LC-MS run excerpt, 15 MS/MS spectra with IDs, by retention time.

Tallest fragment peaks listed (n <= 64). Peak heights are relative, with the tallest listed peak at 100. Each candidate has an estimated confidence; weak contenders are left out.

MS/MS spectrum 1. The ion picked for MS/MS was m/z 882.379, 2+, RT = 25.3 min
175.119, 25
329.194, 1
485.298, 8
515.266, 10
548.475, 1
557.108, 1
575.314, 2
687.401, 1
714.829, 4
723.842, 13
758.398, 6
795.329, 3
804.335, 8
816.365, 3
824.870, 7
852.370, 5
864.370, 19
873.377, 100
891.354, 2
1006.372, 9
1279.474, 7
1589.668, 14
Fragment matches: {"175.119": "y1", "485.298": "y4", "758.398": "y7", "515.266": "y9++", "723.842": "y13++", "824.870": "y15++", "891.354": "b8", "1006.372": "b9", "1279.474": "b12", "1589.668": "b15", "795.329": "b15++", "714.829": "y13-H2O++", "816.365": "y15-NH3++", "873.377": "p-H2O++"}
ID: DSDSQSDRDSGEPGRR
Reliability: probable, 90%
Other contenders: -
Modifications: none
Molecular formula: C65H106N26O32
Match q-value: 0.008
Order not shown by the fragments: S2-D3, S4-D7, S10-E12, P13-R15

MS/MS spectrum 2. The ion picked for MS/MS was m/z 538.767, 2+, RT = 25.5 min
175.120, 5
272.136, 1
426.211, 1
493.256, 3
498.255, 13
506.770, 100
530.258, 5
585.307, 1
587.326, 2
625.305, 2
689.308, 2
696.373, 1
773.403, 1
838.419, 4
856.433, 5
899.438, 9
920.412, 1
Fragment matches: {"175.120": "y1", "587.326": "y5", "773.403": "y7", "920.412": "y8", "689.308": "b6", "272.136": "y2-NH3", "856.433": "y8-CH4SO", "426.211": "b4-CH4SO", "625.305": "b6-CH4SO", "838.419": "b8-CH4SO", "506.770": "p-CH4SO++", "530.258": "p-NH3++"}
ID: RM[Oxidation]GEAQVNR
Reliability: probable, 90%
Other contenders: -
Modifications: oxidation on M2
Molecular formula: C41H73N17O15S
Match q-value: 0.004
Order not shown by the fragments: G3-E4, A5-Q6, V7-N8

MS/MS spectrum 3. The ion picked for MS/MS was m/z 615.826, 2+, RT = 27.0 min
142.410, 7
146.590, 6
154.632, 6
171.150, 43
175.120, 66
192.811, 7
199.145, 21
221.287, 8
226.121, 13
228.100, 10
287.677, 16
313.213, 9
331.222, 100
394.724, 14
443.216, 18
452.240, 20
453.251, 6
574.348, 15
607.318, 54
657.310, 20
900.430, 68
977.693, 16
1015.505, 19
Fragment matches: {"175.120": "y1", "331.222": "y2", "574.348": "y4", "394.724": "y6++", "452.240": "y7++", "199.145": "b2", "443.216": "b4", "657.310": "b6", "900.430": "b8", "313.213": "y2-H2O", "171.150": "a2", "607.318": "p-NH3++"}
ID: VVEDVDKDRR
Reliability: secure, 99%
Other contenders: -
Modifications: none
Molecular formula: C50H87N17O19
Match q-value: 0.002
Order not shown by the fragments: V5-D6, K7-D8

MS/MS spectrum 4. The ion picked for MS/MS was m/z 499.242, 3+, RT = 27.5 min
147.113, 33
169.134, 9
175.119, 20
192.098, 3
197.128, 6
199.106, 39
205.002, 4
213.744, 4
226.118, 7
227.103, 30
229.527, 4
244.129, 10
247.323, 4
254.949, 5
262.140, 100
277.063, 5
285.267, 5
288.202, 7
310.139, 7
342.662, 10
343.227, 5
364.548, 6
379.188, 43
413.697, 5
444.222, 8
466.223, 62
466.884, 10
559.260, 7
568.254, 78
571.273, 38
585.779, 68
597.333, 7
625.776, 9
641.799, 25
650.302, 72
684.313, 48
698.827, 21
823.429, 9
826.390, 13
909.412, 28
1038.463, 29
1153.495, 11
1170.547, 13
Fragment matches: {"147.113": "y1", "262.140": "y2", "571.273": "y5", "1170.547": "y11", "585.779": "y11++", "650.302": "y12++", "698.827": "y13++", "466.223": "y13+++", "197.128": "b2", "244.129": "y2-H2O", "169.134": "a2", "199.106": "internal-PE-CO", "227.103": "internal-PE", "310.139": "internal-PPD"}
ID: VPEGGNNTRPPDDK
Reliability: probable, 90%
Other contenders: -
Modifications: none
Molecular formula: C61H98N20O24
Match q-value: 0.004
Order not shown by the fragments: G4-R9, P10-D12

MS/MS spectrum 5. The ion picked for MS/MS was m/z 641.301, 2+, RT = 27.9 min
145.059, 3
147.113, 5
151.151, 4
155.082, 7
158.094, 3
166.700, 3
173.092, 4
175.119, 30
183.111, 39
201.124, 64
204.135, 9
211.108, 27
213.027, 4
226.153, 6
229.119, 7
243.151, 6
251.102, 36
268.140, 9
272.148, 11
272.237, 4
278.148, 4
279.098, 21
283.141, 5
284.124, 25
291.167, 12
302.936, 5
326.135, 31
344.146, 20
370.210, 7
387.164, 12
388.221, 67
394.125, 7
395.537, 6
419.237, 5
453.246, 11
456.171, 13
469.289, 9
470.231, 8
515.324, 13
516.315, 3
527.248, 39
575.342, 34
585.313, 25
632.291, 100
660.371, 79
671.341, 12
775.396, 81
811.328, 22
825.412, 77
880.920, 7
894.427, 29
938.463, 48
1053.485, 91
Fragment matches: {"147.113": "y1", "204.135": "y2", "291.167": "y3", "388.221": "y4", "516.315": "y5", "660.371": "y7", "775.396": "y8", "938.463": "y9", "1053.485": "y10", "527.248": "y10++", "229.119": "b2", "344.146": "b3", "370.210": "y4-H2O", "211.108": "b2-H2O", "326.135": "b3-H2O", "201.124": "a2", "632.291": "p-H2O++", "145.059": "internal-GS", "226.153": "internal-KP", "251.102": "internal-DY-CO", "279.098": "internal-DY", "394.125": "internal-DYD"}
ID: EVDYDGSKPSGK
Reliability: secure, 99%
Other contenders: -
Modifications: none
Molecular formula: C54H84N14O22
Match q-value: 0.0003
Order not shown by the fragments: E1-V2, G6-S7

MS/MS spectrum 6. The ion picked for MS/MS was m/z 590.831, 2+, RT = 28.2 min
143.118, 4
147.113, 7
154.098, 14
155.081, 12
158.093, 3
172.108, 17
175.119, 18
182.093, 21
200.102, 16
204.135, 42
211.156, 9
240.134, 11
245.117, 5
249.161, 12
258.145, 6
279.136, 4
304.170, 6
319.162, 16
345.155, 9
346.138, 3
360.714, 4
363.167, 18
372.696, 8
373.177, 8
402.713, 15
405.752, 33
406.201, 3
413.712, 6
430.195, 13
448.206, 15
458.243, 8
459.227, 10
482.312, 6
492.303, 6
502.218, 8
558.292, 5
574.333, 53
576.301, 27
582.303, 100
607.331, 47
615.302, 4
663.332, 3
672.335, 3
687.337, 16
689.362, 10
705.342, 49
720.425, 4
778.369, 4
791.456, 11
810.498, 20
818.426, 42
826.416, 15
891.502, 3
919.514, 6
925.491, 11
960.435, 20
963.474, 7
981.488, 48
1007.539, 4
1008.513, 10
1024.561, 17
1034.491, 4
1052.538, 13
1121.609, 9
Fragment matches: {"175.119": "y1", "574.333": "y5", "689.362": "y6", "826.416": "y7", "413.712": "y7++", "925.491": "y8", "1024.561": "y9", "492.303": "b4", "607.331": "b5", "304.170": "b5++", "720.425": "b6", "360.714": "b6++", "791.456": "b7", "919.514": "b8", "158.093": "y1-NH3", "373.177": "y3-NH3", "672.335": "y6-NH3", "1007.539": "y9-NH3"}
ID: RVVHDLAQSR
Reliability: secure, 99%
Other contenders: -
Modifications: none
Molecular formula: C49H85N19O15
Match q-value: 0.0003
Order not shown by the fragments: none
Probably co-isolated: QAYIEKEDGK/2 at m/z 590.80, with y1 147.113, b2 200.102, y2 204.135, y3 319.162, b3 363.167, y4 448.206, y5 576.301, y6 705.342, y7 818.426, y8 981.488

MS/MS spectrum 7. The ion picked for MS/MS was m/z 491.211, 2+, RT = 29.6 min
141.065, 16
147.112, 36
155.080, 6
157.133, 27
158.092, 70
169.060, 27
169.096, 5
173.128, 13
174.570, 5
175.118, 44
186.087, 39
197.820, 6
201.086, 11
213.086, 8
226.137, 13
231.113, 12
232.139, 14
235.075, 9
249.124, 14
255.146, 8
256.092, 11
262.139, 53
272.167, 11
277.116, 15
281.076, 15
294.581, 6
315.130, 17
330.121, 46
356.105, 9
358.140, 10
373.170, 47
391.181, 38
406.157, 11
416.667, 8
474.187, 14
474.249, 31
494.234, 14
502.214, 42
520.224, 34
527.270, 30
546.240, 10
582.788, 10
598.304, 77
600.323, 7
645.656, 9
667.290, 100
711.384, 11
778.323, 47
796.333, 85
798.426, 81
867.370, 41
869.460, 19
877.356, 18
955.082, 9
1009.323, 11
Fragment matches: {"147.112": "y1", "262.139": "y2", "391.181": "y3", "520.224": "y4", "667.290": "y5", "796.333": "y6", "867.370": "y7", "186.087": "b2", "315.130": "b3", "373.170": "y3-H2O", "502.214": "y4-H2O", "778.323": "y6-H2O", "169.060": "b2-NH3", "158.092": "a2", "201.086": "internal-AE", "249.124": "internal-EF-CO", "277.116": "internal-EF", "406.157": "internal-EFE"}
ID: NAEFEEDK
Reliability: secure, 99%
Other contenders: -
Modifications: none
Molecular formula: C41H60N10O18
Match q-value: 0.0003
Order not shown by the fragments: none

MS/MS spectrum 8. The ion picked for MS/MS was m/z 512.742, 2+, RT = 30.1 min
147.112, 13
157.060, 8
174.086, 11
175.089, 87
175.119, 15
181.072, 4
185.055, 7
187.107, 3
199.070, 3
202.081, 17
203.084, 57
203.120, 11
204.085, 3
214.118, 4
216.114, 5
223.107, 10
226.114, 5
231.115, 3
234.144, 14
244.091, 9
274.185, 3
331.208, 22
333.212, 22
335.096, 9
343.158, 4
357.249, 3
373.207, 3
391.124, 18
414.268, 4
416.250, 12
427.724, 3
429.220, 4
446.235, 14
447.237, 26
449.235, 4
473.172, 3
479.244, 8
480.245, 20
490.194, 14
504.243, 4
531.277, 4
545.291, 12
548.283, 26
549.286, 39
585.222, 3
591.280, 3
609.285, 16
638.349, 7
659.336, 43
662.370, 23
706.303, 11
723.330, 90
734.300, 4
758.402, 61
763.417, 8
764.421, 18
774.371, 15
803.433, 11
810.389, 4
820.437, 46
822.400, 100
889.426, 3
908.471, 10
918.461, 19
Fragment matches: {"147.112": "y1", "234.144": "y2", "333.212": "y3", "480.245": "y4", "609.285": "y5", "723.330": "y6", "822.400": "y7", "203.084": "b2", "416.250": "y4-CH4SO", "545.291": "y5-CH4SO", "591.280": "y5-H2O", "659.336": "y6-CH4SO", "706.303": "y6-NH3", "758.402": "y7-CH4SO", "175.089": "a2", "187.107": "internal-VS", "203.120": "internal-MV-CO", "214.118": "internal-VN", "231.115": "internal-MV", "244.091": "internal-NE", "343.158": "internal-VNE", "391.124": "internal-NEM[Oxidation]", "490.194": "internal-VNEM[Oxidation]"}
ID: AMVNEM[Oxidation]VSK
Reliability: secure, 99%
Other contenders: -
Modifications: oxidation on M6
Molecular formula: C41H73N11O15S2
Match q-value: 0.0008
Protein: Mitochondrial import inner membrane translocase subunit TIM8 (TIM8, Q9XGY4)
Order not shown by the fragments: A1-M2

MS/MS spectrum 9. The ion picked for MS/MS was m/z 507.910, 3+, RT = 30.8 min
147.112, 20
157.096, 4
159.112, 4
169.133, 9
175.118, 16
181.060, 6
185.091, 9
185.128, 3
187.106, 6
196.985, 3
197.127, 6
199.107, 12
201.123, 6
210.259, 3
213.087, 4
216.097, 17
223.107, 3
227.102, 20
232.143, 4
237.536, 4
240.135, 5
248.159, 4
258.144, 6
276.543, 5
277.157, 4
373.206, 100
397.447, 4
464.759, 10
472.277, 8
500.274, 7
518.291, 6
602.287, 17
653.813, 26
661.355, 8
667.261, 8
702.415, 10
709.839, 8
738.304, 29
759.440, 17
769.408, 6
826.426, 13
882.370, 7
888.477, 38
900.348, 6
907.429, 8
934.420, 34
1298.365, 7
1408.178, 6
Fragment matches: {"147.112": "y1", "373.206": "y3", "187.106": "y3++", "472.277": "y4", "769.408": "y7", "826.426": "y8", "653.813": "y12++", "216.097": "b2", "258.144": "y2-H2O"}
ID: SQDIDHGEAPVPEK
Reliability: secure, 99%
Other contenders: -
Modifications: none
Molecular formula: C64H100N18O25
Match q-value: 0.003
Protein: Uncharacterized protein (AXX17_At3g36830, A0A178V8G4)
Order not shown by the fragments: S1-Q2, D3-H6, E8-P10, P12-E13

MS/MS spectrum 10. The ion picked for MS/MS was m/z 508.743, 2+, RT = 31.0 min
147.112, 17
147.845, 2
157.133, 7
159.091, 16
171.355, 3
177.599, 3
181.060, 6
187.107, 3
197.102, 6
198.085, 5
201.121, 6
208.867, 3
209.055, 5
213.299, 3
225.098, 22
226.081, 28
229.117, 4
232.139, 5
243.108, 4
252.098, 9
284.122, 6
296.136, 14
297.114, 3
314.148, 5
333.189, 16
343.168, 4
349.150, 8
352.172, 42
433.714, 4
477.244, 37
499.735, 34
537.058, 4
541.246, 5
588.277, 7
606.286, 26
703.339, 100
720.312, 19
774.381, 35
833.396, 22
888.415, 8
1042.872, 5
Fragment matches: {"147.112": "y1", "333.189": "y2", "477.244": "y4", "606.286": "y5", "703.339": "y6", "352.172": "y6++", "774.381": "y7", "888.415": "y8", "243.108": "b2", "314.148": "b3", "588.277": "y5-H2O", "343.168": "y6-H2O++", "225.098": "b2-H2O", "226.081": "b2-NH3", "296.136": "b3-H2O", "297.114": "b3-NH3", "499.735": "p-H2O++", "284.122": "internal-PEG", "159.091": "imm. W"}
ID: QNAPEGSWK
Reliability: secure, 99%
Other contenders: -
Modifications: none
Molecular formula: C44H65N13O15
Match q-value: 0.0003
Order not shown by the fragments: G6-S7

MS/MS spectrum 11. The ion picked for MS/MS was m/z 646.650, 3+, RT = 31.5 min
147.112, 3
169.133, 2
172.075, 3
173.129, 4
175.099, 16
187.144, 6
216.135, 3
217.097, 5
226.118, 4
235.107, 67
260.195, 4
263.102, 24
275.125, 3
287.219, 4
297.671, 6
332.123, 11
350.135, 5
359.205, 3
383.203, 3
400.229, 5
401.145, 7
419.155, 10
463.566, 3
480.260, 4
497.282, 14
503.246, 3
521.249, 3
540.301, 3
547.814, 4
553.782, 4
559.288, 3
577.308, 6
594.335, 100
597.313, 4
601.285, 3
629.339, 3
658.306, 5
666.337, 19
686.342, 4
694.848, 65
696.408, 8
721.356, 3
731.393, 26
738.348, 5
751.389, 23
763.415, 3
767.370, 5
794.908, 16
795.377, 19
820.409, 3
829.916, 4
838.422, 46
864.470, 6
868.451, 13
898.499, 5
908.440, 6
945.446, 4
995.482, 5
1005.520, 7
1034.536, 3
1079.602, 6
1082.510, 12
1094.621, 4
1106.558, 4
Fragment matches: {"400.229": "y3", "497.282": "y4", "594.335": "y5", "297.671": "y5++", "731.393": "y6", "868.451": "y7", "1106.558": "y9", "553.782": "y9++", "666.337": "y11++", "694.848": "y12++", "751.389": "y13++", "794.908": "y14++", "838.422": "y15++", "559.288": "y15+++", "263.102": "b2", "350.135": "b3", "383.203": "y3-NH3", "480.260": "y4-NH3", "577.308": "y5-NH3", "686.342": "y12-NH3++", "829.916": "y15-NH3++", "332.123": "b3-H2O", "419.155": "b4-H2O", "235.107": "a2", "226.118": "internal-PQ", "275.125": "internal-HH", "601.285": "internal-PQTHH"}
ID: DFSSLGPQTHHHPPPQR
Reliability: secure, 99%
Other contenders: -
Modifications: none
Molecular formula: C85H124N28O25
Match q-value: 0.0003
Order not shown by the fragments: D1-F2, P7-Q8, T9-H10, P15-R17

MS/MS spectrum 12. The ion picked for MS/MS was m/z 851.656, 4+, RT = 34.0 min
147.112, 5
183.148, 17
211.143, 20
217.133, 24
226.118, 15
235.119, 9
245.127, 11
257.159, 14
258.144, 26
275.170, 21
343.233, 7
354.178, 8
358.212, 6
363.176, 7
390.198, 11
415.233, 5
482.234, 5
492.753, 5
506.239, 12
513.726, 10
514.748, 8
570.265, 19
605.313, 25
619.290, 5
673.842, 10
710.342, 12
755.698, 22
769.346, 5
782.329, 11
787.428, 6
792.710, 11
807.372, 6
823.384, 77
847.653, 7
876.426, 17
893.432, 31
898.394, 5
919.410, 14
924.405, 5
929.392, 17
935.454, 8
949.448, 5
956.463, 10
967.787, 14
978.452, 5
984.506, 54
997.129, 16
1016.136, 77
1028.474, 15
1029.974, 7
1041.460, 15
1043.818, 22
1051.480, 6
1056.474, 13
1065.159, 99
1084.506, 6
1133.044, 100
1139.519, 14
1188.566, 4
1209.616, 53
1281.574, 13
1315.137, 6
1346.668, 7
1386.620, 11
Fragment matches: {"147.112": "y1", "275.170": "y2", "390.198": "y3", "984.506": "y8", "492.753": "y8++", "1209.616": "y10", "605.313": "y10++", "1346.668": "y11", "673.842": "y11++", "956.463": "y15++", "1133.044": "y18++", "755.698": "y18+++", "876.426": "y21+++", "997.129": "y25+++", "1016.136": "y26+++", "1065.159": "y27+++", "823.384": "y28++++", "211.143": "b2", "358.212": "b3", "415.233": "b4", "506.239": "b10++", "1139.519": "b11", "570.265": "b11++", "807.372": "b21+++", "967.787": "b25+++", "1043.818": "b27+++", "257.159": "y2-H2O", "258.144": "y2-NH3", "1188.566": "y19-NH3++", "183.148": "a2", "217.133": "internal-PF-CO", "226.118": "internal-QP", "235.119": "internal-PH", "245.127": "internal-PF", "354.178": "internal-QPQ", "363.176": "internal-PHQ", "482.234": "internal-QPQQ", "619.290": "internal-PQQHQ", "710.342": "internal-PQQQID"}
ID: LPFGGSMSPHQPQQHQYHHPQPQQQIDQK
Reliability: secure, 99%
Other contenders: -
Modifications: none
Molecular formula: C149H219N47O44S
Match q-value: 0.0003
Order not shown by the fragments: G5-S8, P9-H10, P12-Q14, H15-H18, P20-Q21, P22-Q25

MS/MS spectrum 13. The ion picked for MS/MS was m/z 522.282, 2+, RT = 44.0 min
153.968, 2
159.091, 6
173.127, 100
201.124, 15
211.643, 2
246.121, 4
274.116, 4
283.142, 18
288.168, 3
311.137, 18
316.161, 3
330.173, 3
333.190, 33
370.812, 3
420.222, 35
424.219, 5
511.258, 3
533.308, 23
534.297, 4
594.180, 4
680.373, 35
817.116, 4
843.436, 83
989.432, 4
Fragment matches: {"333.190": "y2", "420.222": "y3", "533.308": "y4", "680.373": "y5", "843.436": "y6", "201.124": "b2", "511.258": "b4", "316.161": "y2-NH3", "173.127": "a2", "246.121": "internal-SW-CO", "274.116": "internal-SW", "283.142": "internal-YF-CO", "311.137": "internal-YF", "424.219": "internal-IYF", "159.091": "imm. W"}
ID: SIYFLSWK
Reliability: secure, 99%
Other contenders: -
Modifications: none
Molecular formula: C53H74N10O12
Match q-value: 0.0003
Order not shown by the fragments: S1-I2, W7-K8

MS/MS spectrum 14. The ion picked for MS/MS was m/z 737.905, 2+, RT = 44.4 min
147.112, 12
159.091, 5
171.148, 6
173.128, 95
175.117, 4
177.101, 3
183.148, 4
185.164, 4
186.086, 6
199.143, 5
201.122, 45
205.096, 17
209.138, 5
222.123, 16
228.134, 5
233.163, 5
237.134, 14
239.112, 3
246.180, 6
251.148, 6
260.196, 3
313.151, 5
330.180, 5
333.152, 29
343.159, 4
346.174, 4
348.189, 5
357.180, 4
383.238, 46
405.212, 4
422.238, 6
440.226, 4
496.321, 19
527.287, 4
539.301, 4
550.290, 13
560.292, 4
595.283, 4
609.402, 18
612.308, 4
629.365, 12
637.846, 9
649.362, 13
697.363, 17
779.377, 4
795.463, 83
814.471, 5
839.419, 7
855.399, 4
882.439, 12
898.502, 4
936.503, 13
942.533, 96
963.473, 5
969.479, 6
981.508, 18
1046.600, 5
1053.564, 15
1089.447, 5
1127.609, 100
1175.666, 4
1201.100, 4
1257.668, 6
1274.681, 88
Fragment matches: {"147.112": "y1", "246.180": "y2", "383.238": "y3", "496.321": "y4", "609.402": "y5", "795.463": "y7", "942.533": "y8", "1127.609": "y10", "1274.681": "y11", "637.846": "y11++", "201.122": "b2", "348.189": "b3", "405.212": "b4", "1053.564": "y9-NH3", "527.287": "y9-NH3++", "1257.668": "y11-NH3", "330.180": "b3-H2O", "173.128": "a2", "177.101": "internal-FG-CO", "186.086": "internal-GQ", "205.096": "internal-FG", "209.138": "internal-HV-CO", "237.134": "internal-HV", "251.148": "internal-LH", "333.152": "internal-FGQ"}
ID: SIFGQFGELLHVK
Reliability: secure, 99%
Other contenders: -
Modifications: none
Molecular formula: C70H107N17O18
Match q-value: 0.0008
Order not shown by the fragments: S1-I2, G7-E8

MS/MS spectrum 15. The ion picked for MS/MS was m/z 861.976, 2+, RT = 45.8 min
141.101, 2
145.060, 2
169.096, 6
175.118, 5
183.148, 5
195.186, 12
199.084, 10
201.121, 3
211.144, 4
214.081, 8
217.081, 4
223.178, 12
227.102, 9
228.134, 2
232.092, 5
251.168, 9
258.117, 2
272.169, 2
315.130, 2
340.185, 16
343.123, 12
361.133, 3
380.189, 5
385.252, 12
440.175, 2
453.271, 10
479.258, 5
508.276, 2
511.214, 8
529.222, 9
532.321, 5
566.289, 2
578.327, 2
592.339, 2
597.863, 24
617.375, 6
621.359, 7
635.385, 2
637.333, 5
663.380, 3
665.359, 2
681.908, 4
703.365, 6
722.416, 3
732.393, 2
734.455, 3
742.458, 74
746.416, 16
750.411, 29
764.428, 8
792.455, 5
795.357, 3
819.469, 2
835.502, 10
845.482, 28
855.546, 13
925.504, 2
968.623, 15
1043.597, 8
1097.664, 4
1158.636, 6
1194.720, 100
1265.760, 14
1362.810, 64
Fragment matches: {"175.118": "y1", "385.252": "y3", "532.321": "y4", "742.458": "y6", "855.546": "y7", "968.623": "y8", "1097.664": "y9", "1194.720": "y10", "597.863": "y10++", "1265.760": "y11", "1362.810": "y12", "681.908": "y12++", "145.060": "b2", "232.092": "b3", "361.133": "b4", "529.222": "b6", "214.081": "b3-H2O", "343.123": "b4-H2O", "440.175": "b5-H2O", "511.214": "b6-H2O", "141.101": "internal-PA-CO", "169.096": "internal-PA", "183.148": "internal-LP-CO", "211.144": "internal-LP", "217.081": "internal-SE", "227.102": "internal-EP", "340.185": "internal-PEL", "453.271": "internal-PELL", "508.276": "internal-PAPEL", "621.359": "internal-PAPELL"}
ID: SGSEPAPELLPLFPLR
Reliability: secure, 99%
Other contenders: -
Modifications: none
Molecular formula: C80H127N19O23
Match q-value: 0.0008
Order not shown by the fragments: S1-G2, P11-L12, P14-L15

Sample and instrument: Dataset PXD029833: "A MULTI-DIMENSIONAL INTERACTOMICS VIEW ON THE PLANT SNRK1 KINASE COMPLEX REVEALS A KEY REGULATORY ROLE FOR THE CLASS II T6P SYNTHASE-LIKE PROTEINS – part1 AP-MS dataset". The sample was obtained from Arabidopsis thaliana. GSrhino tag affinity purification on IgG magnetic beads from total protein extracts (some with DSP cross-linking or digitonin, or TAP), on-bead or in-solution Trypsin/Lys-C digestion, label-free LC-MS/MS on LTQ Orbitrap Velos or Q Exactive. Proteolytic enzyme: trypsin.